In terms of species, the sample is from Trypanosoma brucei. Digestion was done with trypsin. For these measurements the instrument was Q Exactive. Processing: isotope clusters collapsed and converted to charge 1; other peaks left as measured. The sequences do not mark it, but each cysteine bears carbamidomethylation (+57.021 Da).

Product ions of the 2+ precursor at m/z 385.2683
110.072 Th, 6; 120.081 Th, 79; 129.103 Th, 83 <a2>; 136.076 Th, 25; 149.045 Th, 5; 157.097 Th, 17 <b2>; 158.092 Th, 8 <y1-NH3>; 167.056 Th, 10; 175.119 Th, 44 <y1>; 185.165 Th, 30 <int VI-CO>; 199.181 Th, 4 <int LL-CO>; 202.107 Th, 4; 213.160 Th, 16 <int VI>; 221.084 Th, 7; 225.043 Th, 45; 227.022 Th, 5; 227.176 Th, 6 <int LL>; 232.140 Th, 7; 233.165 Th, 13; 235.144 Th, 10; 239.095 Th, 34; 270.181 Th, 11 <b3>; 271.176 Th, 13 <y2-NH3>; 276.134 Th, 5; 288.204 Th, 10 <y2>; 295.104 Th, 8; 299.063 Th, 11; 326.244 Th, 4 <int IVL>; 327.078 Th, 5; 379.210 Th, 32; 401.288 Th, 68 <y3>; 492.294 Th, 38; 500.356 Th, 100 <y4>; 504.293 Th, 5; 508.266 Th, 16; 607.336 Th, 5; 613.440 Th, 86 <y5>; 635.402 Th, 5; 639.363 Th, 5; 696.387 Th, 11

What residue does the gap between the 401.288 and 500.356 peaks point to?
Observed 99.068, residue mass 99.068, matched to valine (V).

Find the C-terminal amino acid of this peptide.
R, arginine.

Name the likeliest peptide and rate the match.
GVIVLLR
Estimated probability: 98%

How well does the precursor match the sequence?
The computed m/z is 385.2684; the error is therefore -0.1 ppm.

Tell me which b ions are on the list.
b2 and b3.

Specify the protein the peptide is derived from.
Ribosome assembly factor mrt4 (Tb10.6k15.0270, Q389X5), residues 166 to 172.